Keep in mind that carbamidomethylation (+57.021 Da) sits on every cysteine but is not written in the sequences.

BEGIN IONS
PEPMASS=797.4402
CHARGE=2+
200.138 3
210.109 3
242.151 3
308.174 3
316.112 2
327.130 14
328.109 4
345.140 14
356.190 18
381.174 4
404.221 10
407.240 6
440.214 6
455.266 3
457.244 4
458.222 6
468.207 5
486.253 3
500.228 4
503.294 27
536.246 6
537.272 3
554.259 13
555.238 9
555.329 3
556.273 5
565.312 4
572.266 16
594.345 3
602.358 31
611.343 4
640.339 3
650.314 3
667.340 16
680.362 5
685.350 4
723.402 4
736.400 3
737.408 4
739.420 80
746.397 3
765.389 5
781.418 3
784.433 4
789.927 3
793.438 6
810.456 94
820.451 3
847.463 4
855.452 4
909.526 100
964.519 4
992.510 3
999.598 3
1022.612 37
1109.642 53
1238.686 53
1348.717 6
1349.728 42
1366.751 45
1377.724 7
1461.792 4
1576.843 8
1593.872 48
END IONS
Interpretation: NIQESIVAHVVSAAR (prob. 0.99)
Modifications: none
Elemental formula: C68H116N22O22
Calculated mass: 1592.8635 Da
Precursor mass error: +1.5 ppm
Matched intensity: 86%
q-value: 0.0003
Taxon: Mus musculus
Assignments: 200.14 -> a2, 242.15 -> int IQ, 327.13 -> int QES-18, 345.14 -> int QES, 356.19 -> b3, 404.22 -> y4, 407.24 -> int VAHV, 455.27 -> y9^2, 458.22 -> int IQES, 468.21 -> b4-17, 503.29 -> y5, 554.26 -> b5-18, 555.24 -> b5-17, 555.33 -> y11^2, 572.27 -> b5, 602.36 -> y6, 667.34 -> b6-18, 685.35 -> b6, 739.42 -> y7, 793.44 -> y8-17, 810.46 -> y8, 855.45 -> b8, 909.53 -> y9, 964.52 -> a9, 992.51 -> b9, 1022.61 -> y10, 1109.64 -> y11, 1238.69 -> y12, 1348.72 -> b13, 1349.73 -> y13-17, 1366.75 -> y13, 1461.79 -> y14-18, 1593.87 -> prec

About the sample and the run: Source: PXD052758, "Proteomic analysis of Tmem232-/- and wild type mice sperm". The sample derives from Mus musculus. Sample details: material: sperm from caudal epididymis; time: 8 weeks old; multiplexed genotypes: Tmem232 knockout and wild type. Digestion enzyme: trypsin. Acquisition instrument: timsTOF Pro. Where isotope peaks gave a fragment's charge, it was converted to its singly charged m/z.